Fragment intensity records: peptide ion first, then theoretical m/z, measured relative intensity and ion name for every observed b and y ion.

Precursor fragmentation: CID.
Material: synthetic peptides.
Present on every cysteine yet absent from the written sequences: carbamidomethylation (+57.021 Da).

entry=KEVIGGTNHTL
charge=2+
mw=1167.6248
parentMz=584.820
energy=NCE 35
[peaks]
1040.537   24 y10
1037.537   1 b10
936.490   15 b9
911.495   20 y9
812.426   27 y8
799.431   8 b8
699.342   40 y7
685.388   3 b7
642.321   7 y6
585.299   1 y5
527.319   6 b5
520.772   1 y10 2+
519.272   100 b10 2+
484.251   4 y4
470.297   25 b4
468.749   27 b9 2+
456.251   2 y9 2+
400.219   1 b8 2+
370.208   4 y3
357.213   12 b3
350.175   1 y7 2+
343.198   1 b7 2+
293.153   1 y5 2+
292.674   1 b6 2+
258.145   9 b2
233.150   7 y2
END

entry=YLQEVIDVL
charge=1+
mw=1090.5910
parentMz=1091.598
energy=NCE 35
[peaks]
960.504   100 b8
928.535   1 y8
861.435   17 b7
815.451   3 y7
746.408   10 b6
687.392   1 y6
633.324   9 b5
558.350   1 y5
534.256   1 b4
459.281   1 y4
405.213   1 b3
346.197   1 y3
END

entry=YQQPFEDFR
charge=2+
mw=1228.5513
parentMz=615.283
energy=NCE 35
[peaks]
1066.495   1 y8
1055.447   1 b8
938.437   67 y7
908.378   14 b7
810.378   100 y6
793.352   4 b6
713.325   3 y5
664.309   1 b5
566.257   4 y4
517.241   1 b4
469.722   10 y7 2+
437.214   7 y3
420.188   34 b3
405.693   1 y6 2+
322.187   24 y2
292.129   47 b2
283.632   1 y4 2+
175.119   1 y1
END

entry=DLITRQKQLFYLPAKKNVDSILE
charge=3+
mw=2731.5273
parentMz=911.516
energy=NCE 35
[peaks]
1816.048   1 b15
1749.979   1 y15
1687.953   1 b14
1636.895   2 y14
1519.863   26 b12
1489.826   10 y13
1406.779   9 b11
1326.763   13 y12
1293.244   8 b22 2+
1252.715   9 y21 2+
1243.716   9 b10
1236.702   70 b21 2+
1213.679   100 y11
1145.650   3 y19 2+
1136.644   77 b19 2+
1116.626   6 y10
1096.647   16 b9
1079.131   25 b18 2+
1067.599   52 y18 2+
1045.589   10 y9
1029.597   11 b17 2+
1003.570   3 y17 2+
983.563   15 b8
972.575   17 b16 2+
939.522   3 y16 2+
917.494   5 y8
875.493   13 y15 2+
855.505   32 b7
844.480   12 b14 2+
818.951   44 y14 2+
808.962   14 b13 2+
789.399   9 y7
760.435   84 b12 2+
745.417   10 y13 2+
727.410   29 b6
703.893   33 b11 2+
675.356   4 y6
622.362   18 b10 2+
607.343   20 y11 2+
599.351   26 b5
576.288   4 y5
548.827   12 b9 2+
523.298   2 y9 2+
492.285   7 b8 2+
461.261   3 y4
459.251   1 y8 2+
443.250   6 b4
428.256   2 b7 2+
374.229   1 y3
364.208   1 b6 2+
342.202   7 b3
300.179   1 b5 2+
261.145   3 y2
END

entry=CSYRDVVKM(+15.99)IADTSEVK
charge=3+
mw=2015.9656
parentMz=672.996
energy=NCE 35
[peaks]
1555.724   1 b13
1454.677   1 b12
1268.613   1 b10
1236.650   3 y11
1155.529   1 b9
1137.582   6 y10
1009.487   63 y9
1008.493   44 b8
935.937   25 b16 2+
886.403   83 b15 2+
885.459   16 y15 2+
880.398   100 b7
862.452   47 y8
803.927   7 y14 2+
781.330   50 b6
778.366   14 b13 2+
749.368   57 y7
727.842   36 b12 2+
725.877   12 y13 2+
682.261   26 b5
678.330   16 y6
634.810   16 b10 2+
618.829   31 y11 2+
578.268   23 b9 2+
569.295   49 y10 2+
567.234   15 b4
563.304   52 y5
505.247   11 y9 2+
504.750   10 b8 2+
462.256   8 y4
411.133   5 b3
391.169   5 b6 2+
375.224   8 y3
375.187   8 y7 2+
284.121   6 b4 2+
282.155   2 y5 2+
248.070   2 b2
246.181   19 y2
END

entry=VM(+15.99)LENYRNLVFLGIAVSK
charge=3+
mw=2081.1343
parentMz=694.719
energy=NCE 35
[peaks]
1395.709   1 b11
1316.805   1 y12
1248.641   6 b10
1160.704   2 y11
1149.572   6 b9
1046.661   3 y10
1036.488   1 b8
992.040   13 y17 2+
968.522   10 b17 2+
933.577   31 y9
925.006   10 b16 2+
922.445   5 b7
875.471   24 b15 2+
861.981   12 y15 2+
839.953   11 b14 2+
834.508   100 y8
797.459   7 y14 2+
783.411   7 b13 2+
766.344   5 b6
754.900   25 b12 2+
740.438   12 y13 2+
698.358   4 b11 2+
687.440   20 y7
658.906   25 y12 2+
624.824   41 b10 2+
603.281   8 b5
575.290   80 b9 2+
574.356   69 y6
518.748   18 b8 2+
517.334   10 y5
489.238   6 b4
467.292   3 y9 2+
461.726   4 b7 2+
417.758   5 y8 2+
404.250   7 y4
344.224   1 y7 2+
333.213   5 y3
247.111   5 b2
234.145   2 y2
END

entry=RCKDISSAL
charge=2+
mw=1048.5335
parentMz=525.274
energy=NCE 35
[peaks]
918.446   7 b8
893.440   2 y8
847.409   12 b7
760.377   26 b6
733.409   3 y7
673.345   57 b5
605.314   1 y6
560.261   73 b4
490.287   21 y5
459.727   100 b8 2+
447.223   3 y8 2+
445.234   16 b3
424.208   23 b7 2+
380.692   17 b6 2+
377.203   18 y4
367.208   14 y7 2+
337.176   9 b5 2+
317.139   10 b2
290.171   8 y3
203.139   14 y2
END

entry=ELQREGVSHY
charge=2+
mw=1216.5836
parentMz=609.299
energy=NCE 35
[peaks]
1088.548   1 y9
1036.517   4 b9
975.464   6 y8
899.458   64 b8
847.406   8 y7
812.426   65 b7
713.358   5 b6
691.305   6 y6
656.336   12 b5
562.262   12 y5
544.778   24 y9 2+
518.762   100 b9 2+
505.241   59 y4
488.236   13 y8 2+
450.233   1 b8 2+
424.206   1 y7 2+
406.717   30 b7 2+
406.172   30 y3
371.193   4 b3
346.156   1 y6 2+
328.672   1 b5 2+
319.140   26 y2
281.635   1 y5 2+
243.134   3 b2
182.081   1 y1
END

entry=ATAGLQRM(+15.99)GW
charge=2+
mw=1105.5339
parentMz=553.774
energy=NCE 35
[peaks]
1035.504   1 y9
934.456   17 y8
902.451   16 b9
863.419   31 y7
845.430   16 b8
806.398   11 y6
698.394   15 b7
693.314   60 y5
565.255   42 y4
542.293   7 b6
518.256   13 y9 2+
467.732   100 y8 2+
451.729   10 b9 2+
432.213   8 y7 2+
423.219   3 b8 2+
414.235   17 b5
409.154   11 y3
403.703   6 y6 2+
349.701   1 b7 2+
347.160   1 y5 2+
301.151   5 b4
262.119   10 y2
244.129   2 b3
205.097   10 y1
173.092   3 b2
END